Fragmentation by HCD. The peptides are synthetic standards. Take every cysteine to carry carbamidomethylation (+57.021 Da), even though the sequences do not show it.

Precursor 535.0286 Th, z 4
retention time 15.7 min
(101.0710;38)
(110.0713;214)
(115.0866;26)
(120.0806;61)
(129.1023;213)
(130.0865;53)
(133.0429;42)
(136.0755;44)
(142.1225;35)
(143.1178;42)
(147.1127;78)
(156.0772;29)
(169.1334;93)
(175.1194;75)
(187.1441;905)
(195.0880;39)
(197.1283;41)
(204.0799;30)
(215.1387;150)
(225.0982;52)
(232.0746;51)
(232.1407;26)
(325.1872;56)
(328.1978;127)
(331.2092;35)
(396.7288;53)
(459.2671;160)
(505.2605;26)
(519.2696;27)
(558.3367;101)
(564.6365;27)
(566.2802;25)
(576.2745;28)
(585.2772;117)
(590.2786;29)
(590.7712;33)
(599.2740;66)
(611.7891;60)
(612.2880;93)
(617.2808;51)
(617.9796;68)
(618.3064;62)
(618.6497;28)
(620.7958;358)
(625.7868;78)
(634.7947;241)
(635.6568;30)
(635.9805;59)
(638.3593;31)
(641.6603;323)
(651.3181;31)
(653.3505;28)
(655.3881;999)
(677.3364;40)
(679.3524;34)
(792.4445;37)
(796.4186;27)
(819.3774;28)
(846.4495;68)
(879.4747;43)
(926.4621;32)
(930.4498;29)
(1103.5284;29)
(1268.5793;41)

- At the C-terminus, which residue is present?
  Arginine, symbol R.

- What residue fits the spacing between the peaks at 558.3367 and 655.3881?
  Difference 97.0514, in line with proline (P) (residue mass 97.0528).

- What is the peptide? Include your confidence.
  TLACTERPSKNSHPVQVGR - confident

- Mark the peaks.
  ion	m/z
imm(Q)	101.0710
imm(H)	110.0713
imm(C(cam))	133.0429
y1	175.1194
a2	187.1441
b2-H2O	197.1283
internal-AC-CO	204.0799
b2	215.1387
internal-SH	225.0982
internal-AC	232.0746
y2	232.1407
internal-PVQ	325.1872
y6²⁺	328.1978
y3	331.2092
y7²⁺	396.7288
y4	459.2671
y5	558.3367
y15³⁺	564.6365
y16³⁺	617.9796
y6-NH3	638.3593
y17³⁺	641.6603
internal-PSKNSH	651.3181
y12²⁺	653.3505
y6	655.3881
y18³⁺	679.3524
y7	792.4445
y15²⁺	846.4495
y8	879.4747
y16²⁺	926.4621

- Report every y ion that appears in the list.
  y1, y2, y3, y4, y5, y6, y7, y8, y12, y15, y16, y17 and y18.

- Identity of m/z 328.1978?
  What appears at m/z 328.1978 is y6²⁺, namely the last 6 residues (PVQVGR), charge 2+.

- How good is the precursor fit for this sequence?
  The calculated m/z is 535.0287, so the error is -0.2 ppm.

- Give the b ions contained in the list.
  b2.